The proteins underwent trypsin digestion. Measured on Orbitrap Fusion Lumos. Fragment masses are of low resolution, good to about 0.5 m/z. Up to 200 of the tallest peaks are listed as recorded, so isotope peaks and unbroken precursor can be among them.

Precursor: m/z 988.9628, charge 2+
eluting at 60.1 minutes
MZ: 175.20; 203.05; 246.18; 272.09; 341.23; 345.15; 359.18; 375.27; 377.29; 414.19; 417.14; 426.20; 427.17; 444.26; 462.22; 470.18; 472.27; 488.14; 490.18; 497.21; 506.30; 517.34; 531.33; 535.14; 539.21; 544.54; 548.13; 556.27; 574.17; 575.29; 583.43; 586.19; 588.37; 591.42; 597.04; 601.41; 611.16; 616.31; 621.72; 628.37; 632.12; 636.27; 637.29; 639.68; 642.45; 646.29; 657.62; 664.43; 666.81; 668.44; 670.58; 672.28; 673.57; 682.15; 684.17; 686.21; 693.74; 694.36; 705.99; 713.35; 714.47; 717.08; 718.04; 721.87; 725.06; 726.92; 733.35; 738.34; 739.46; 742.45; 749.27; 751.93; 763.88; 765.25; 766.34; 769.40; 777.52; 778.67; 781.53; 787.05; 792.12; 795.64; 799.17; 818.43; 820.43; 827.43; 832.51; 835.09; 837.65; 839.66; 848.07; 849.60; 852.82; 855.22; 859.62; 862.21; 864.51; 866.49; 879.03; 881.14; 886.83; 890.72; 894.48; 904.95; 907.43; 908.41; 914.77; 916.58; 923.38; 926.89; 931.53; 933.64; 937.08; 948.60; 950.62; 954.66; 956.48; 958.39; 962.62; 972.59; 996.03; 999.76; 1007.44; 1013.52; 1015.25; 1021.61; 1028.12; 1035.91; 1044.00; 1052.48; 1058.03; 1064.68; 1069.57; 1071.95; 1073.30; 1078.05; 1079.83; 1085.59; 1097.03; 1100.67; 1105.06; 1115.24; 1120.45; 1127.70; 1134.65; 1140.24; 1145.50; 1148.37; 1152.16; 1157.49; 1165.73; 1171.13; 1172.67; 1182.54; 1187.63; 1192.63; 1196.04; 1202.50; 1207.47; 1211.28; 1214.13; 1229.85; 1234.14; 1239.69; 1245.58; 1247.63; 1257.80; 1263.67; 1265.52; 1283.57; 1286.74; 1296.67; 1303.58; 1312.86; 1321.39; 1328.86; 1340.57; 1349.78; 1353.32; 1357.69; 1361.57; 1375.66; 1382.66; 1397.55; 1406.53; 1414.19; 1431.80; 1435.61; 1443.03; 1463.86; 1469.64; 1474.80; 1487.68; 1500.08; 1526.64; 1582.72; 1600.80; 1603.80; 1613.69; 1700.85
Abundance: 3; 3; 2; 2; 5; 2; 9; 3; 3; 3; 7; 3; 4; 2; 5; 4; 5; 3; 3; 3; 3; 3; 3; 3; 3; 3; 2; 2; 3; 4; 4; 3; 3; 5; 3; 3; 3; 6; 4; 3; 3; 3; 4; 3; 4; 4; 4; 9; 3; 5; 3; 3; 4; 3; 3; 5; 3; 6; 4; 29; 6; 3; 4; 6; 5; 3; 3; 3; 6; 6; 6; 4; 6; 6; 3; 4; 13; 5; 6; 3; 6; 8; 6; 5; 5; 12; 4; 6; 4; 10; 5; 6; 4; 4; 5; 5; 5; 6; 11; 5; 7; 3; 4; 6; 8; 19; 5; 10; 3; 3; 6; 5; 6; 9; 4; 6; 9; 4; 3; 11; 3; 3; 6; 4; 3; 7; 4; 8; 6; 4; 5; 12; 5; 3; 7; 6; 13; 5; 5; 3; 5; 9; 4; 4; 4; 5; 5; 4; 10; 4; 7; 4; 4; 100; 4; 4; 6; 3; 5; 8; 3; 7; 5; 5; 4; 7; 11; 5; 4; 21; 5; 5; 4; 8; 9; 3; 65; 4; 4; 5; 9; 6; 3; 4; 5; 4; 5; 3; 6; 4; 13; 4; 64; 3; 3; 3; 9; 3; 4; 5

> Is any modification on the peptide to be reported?
No, nothing to report.

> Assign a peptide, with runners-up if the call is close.
#1 MASSIFGTPEENPPSWAR	confident, 99%

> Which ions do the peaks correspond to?
203.05 (b2); 246.18 (y2); 272.09 (b3-H2O); 359.18 (b4-H2O); 414.19 (y3-H2O); 462.22 (a5); 472.27 (b5-H2O); 490.18 (b5); 616.31 (y5); 637.29 (b6); 694.36 (b7); 713.35 (y6); 714.47 (y6+i); 827.43 (y7); 879.03 (y16-H2O²⁺); 956.48 (y8); 1182.54 (y10); 1283.57 (y11); 1340.57 (y12); 1361.57 (b13); 1469.64 (y13-H2O); 1487.68 (y13); 1582.72 (y14-H2O); 1600.80 (y14)

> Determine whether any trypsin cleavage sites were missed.
Count: 0.